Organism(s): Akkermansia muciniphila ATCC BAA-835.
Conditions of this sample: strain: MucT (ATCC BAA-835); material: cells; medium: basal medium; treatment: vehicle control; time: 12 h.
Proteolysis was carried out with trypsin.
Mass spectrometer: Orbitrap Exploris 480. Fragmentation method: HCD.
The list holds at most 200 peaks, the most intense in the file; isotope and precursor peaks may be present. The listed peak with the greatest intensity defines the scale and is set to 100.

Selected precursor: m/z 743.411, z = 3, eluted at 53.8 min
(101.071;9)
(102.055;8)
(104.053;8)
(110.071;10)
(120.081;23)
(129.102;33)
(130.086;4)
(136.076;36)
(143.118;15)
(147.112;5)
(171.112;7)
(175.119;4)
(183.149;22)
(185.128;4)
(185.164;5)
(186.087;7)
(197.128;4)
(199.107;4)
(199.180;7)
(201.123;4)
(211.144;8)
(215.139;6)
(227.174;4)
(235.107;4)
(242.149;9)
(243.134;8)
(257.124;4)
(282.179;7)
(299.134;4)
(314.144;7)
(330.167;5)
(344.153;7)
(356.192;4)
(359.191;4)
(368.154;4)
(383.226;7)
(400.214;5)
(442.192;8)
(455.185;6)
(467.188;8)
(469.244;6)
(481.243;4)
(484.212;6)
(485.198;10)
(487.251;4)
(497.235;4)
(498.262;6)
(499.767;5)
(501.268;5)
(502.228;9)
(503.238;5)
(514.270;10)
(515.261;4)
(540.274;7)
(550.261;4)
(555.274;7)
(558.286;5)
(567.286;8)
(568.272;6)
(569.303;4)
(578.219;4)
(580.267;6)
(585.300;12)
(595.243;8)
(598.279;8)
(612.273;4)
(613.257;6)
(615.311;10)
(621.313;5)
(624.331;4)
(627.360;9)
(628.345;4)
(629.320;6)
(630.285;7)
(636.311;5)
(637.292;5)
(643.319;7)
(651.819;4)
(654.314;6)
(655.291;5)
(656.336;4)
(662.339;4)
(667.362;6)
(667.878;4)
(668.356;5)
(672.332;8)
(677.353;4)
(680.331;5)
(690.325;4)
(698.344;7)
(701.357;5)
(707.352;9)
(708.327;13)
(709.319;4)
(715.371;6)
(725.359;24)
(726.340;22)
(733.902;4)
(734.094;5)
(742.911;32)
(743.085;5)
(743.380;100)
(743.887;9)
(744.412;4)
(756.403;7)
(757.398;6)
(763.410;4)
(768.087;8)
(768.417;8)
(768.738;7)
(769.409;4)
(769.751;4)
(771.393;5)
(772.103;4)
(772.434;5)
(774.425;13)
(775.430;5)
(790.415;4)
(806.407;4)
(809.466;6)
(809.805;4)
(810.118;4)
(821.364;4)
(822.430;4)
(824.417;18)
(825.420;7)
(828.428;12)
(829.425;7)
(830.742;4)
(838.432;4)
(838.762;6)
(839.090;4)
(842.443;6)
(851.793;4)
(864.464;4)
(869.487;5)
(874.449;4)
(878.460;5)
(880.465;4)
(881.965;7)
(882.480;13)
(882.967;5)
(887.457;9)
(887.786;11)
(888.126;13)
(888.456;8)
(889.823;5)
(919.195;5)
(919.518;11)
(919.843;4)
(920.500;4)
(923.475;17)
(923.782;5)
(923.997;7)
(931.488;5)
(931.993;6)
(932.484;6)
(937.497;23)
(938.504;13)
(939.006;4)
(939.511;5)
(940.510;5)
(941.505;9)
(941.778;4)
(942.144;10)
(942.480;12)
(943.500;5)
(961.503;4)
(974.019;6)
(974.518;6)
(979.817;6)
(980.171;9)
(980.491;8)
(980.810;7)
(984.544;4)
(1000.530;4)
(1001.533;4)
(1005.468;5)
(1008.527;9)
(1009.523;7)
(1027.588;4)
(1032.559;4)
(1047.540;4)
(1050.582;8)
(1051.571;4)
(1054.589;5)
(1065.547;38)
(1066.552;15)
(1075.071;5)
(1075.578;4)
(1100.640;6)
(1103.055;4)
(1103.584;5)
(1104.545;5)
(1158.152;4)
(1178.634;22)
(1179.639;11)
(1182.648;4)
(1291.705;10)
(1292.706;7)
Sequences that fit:
#1 PIATPTQDIILGAYFLTHTR [99%]
Mods: none | Calculated monoisotopic mass: 2227.2001 Da | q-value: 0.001
Peak annotations: 175.12 is y1; 514.27 is y4; 627.36 is y5; 774.43 is y6; 469.24 is y7++; 1008.53 is y8; 1065.55 is y9; 1178.63 is y10; 974.02 is y17++; 211.14 is b2; 282.18 is b3; 383.23 is b4; 824.42 is b8; 937.50 is b9; 1050.58 is b10; 1291.71 is b13; 756.40 is y6-H2O; 1047.54 is y9-H2O; 1000.53 is y18-H2O++; 806.41 is b8-H2O; 1032.56 is b10-H2O; 183.15 is a2; 242.15 is internal LGA; 442.19 is internal PTQD; 555.27 is internal PTQDI; 668.36 is internal PTQDII; 101.07 is imm(Q); 110.07 is imm(H); 120.08 is imm(F); 136.08 is imm(Y); 775.43 is y6 isotope; 825.42 is b8 isotope; 938.50 is b9 isotope; 939.51 is b9 2nd isotope; 940.51 is b9 3rd isotope; 974.52 is y17++ isotope; 1009.52 is y8 isotope; 1066.55 is y9 isotope; 1179.64 is y10 isotope; 1292.71 is b13 isotope